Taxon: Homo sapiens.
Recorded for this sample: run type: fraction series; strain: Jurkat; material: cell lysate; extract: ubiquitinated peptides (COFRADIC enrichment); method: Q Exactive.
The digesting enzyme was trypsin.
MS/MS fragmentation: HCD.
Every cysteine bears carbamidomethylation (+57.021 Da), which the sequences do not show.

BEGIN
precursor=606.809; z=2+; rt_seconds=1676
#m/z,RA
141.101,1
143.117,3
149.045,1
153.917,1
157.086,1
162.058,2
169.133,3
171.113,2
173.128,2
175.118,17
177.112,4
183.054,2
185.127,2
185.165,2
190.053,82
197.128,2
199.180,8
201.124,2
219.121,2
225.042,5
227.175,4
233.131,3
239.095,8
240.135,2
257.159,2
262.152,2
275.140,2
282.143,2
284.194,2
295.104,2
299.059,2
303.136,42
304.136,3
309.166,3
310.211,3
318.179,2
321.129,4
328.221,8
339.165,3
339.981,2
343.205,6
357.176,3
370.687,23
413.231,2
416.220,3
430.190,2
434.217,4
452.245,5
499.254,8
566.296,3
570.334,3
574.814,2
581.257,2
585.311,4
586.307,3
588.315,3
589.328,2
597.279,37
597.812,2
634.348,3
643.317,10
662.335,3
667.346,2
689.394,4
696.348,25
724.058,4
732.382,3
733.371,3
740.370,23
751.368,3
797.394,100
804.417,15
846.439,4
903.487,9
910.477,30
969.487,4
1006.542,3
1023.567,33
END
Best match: (ac)-M(ox)LITVYCVR (0.50) or (ac)-M(ox)LLTVYCVR (0.50)
Marked peaks, taking the likeliest candidate:
| m/z | ion |
|---|---|
| 162.058 | a1 |
| 173.128 | int. TV-CO |
| 175.118 | y1 |
| 190.053 | b1 |
| 199.180 | int. LI-CO |
| 201.124 | int. TV |
| 227.175 | int. LI |
| 257.159 | y2-NH3 |
| 275.140 | a2 |
| 303.136 | b2 |
| 310.211 | int. LIT-H2O |
| 328.221 | int. LIT |
| 416.220 | b3 |
| 434.217 | y3 |
| 499.254 | b4-H2O |
| 597.279 | y4 |
| 696.348 | y5 |
| 797.394 | y6 |
| 910.477 | y7 |
| 1006.542 | y8-NH3 |
| 1023.567 | y8 |